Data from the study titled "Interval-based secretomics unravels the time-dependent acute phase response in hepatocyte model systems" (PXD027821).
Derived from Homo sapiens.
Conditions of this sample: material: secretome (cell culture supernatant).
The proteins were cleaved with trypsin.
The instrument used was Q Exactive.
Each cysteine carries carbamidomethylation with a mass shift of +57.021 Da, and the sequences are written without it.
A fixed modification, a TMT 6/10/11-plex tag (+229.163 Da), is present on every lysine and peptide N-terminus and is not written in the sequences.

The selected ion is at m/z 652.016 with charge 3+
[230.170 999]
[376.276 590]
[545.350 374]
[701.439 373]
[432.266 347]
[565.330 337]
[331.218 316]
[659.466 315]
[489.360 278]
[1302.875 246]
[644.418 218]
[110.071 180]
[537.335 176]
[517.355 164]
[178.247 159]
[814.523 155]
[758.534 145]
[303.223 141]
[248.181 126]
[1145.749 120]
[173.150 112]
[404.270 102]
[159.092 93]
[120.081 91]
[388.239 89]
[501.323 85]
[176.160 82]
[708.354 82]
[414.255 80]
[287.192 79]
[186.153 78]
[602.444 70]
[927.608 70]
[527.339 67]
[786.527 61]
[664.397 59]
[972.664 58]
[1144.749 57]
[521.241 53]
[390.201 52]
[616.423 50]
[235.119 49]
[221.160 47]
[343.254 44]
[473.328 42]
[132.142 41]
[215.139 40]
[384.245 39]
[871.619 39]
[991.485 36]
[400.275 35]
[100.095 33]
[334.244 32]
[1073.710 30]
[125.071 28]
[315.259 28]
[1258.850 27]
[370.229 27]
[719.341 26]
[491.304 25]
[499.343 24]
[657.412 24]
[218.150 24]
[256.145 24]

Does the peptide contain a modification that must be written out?
No, nothing to report.

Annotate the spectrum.
110.071 immonium H, 159.092 immonium W, 230.170 whole tag, 303.223 a1, 331.218 b1, 376.276 y1, 400.275 a2, 491.304 y2, 537.335 a3, 565.330 b3, 664.397 b4, 708.354 y4, 991.485 y6

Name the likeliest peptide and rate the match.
{"TPHVLWPWGCDK": "high, 98%"}

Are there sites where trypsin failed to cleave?
It has none.